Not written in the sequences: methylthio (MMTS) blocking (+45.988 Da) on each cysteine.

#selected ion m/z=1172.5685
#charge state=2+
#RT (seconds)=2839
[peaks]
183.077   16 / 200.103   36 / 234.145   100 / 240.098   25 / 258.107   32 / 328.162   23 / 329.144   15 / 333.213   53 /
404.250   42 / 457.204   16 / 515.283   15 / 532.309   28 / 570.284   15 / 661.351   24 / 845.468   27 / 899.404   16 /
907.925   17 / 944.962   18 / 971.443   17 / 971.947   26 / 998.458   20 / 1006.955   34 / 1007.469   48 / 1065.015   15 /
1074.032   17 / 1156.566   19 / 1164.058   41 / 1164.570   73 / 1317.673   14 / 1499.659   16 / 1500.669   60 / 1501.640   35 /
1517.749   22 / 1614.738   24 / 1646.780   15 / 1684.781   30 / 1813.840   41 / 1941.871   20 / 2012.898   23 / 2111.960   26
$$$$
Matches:
#1 AQQELEEAEERADLAEQAVSK | near certain, 99%
Formula: C96H158N28O40
Calculated monoisotopic mass: 2343.1190 Da
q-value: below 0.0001
Source protein: Myosin heavy chain, muscle-like (LOC103512418, A0A3Q0IZQ4)
Position in protein: 1166-1186
Marked peaks: 234.145 is y2+ | 333.213 is y3+ | 404.250 is y4+ | 532.309 is y5+ | 661.351 is y6+ | 845.468 is y8+ | 200.103 is b2+ | 328.162 is b3+ | 457.204 is b4+ | 570.284 is b5+ | 899.404 is b8+ | 1499.659 is b13+ | 515.283 is y5-NH3+ | 183.077 is b2-NH3+ | 1164.058 is prec-NH3++ | 240.098 is internal QE-H2O | 258.107 is internal QE | 329.144 is internal AEQ | 1164.570 is prec-NH3++ isotope

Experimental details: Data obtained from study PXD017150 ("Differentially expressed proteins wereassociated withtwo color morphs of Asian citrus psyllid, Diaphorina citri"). The sample material stems from Diaphorina citri. The sample was digested using trypsin. For these measurements the instrument was Q Exactive.